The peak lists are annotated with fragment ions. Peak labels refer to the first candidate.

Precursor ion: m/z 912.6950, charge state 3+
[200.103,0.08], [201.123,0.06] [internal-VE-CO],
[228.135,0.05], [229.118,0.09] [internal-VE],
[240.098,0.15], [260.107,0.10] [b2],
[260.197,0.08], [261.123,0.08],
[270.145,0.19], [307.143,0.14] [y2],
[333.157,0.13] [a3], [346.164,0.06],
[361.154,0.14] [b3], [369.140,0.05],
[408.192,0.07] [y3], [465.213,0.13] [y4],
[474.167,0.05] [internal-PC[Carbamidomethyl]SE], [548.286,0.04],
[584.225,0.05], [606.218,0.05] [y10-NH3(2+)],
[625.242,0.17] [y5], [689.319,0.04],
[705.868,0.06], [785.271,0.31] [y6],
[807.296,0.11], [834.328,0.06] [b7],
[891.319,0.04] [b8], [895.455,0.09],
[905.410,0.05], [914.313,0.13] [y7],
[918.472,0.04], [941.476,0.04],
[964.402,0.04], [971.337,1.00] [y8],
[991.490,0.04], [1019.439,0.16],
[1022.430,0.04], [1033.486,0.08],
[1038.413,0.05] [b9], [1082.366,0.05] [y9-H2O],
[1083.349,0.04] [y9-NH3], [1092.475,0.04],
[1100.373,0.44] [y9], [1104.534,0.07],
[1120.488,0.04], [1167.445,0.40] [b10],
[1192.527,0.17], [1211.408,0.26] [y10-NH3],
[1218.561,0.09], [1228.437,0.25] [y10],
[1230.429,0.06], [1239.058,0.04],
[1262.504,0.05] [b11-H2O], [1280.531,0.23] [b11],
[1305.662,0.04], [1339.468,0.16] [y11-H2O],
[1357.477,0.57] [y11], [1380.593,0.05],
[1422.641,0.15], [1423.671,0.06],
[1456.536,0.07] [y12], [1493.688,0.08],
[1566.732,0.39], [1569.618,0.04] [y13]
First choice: VC[Carbamidomethyl]TPC[Carbamidomethyl]SEGFELVEQEGEC[Carbamidomethyl]C[Carbamidomethyl]GTC[Carbamidomethyl]K
Reliability: 0.99
Mods: carbamidomethylation on C2, carbamidomethylation on C5, carbamidomethylation on C18, carbamidomethylation on C19 and carbamidomethylation on C22; Error: -0.4 ppm; Bond coverage: 17 of 22; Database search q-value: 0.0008; Source protein: Uncharacterized protein muc5.2 (muc5.2, A0AB32TF33); Neutral mass: 2735.063 Da; Order not shown by the fragments: V1-C2, P4-E7, C22-K23

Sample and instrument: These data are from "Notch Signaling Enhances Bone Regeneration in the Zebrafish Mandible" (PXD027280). The sample was taken from Danio rerio. The sample: material: regenerating mandible tissue. Enzyme: trypsin. Analysis was carried out on Q Exactive HF. The peak lists were processed by MaxQuant, which moves fragments of known charge to their 1+ m/z.